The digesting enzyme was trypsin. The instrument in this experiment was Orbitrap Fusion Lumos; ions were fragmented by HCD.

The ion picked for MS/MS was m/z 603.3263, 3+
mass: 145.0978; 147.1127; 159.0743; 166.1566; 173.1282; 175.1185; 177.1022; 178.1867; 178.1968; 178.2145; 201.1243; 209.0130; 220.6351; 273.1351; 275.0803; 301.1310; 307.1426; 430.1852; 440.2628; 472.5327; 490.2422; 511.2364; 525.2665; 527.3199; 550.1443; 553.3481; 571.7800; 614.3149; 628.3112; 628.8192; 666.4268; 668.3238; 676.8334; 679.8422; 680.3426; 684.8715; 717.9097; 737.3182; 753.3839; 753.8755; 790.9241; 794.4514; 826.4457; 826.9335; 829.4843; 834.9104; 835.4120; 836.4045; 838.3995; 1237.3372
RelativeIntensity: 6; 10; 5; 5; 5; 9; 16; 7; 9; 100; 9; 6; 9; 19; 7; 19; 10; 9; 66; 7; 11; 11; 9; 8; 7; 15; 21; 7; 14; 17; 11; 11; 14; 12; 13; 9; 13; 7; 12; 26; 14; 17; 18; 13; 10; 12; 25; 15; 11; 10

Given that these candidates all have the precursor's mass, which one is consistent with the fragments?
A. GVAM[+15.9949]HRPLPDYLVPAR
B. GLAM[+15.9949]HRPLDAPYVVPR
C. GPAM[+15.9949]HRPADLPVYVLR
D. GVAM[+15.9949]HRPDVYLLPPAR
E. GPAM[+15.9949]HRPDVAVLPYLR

Candidate D, GVAM[+15.9949]HRPDVYLLPPAR.

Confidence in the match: 0.99
Labelled peaks:
* 175.12 = y1
* 440.26 = y4
* 220.64 = y4^2
* 553.35 = y5
* 666.43 = y6
* 829.48 = y7
* 790.92 = y13^2
* 826.45 = y14^2
* 668.32 = b6
* 490.24 = b9^2
* 571.78 = b10^2
* 628.31 = b11^2
* 684.87 = b12^2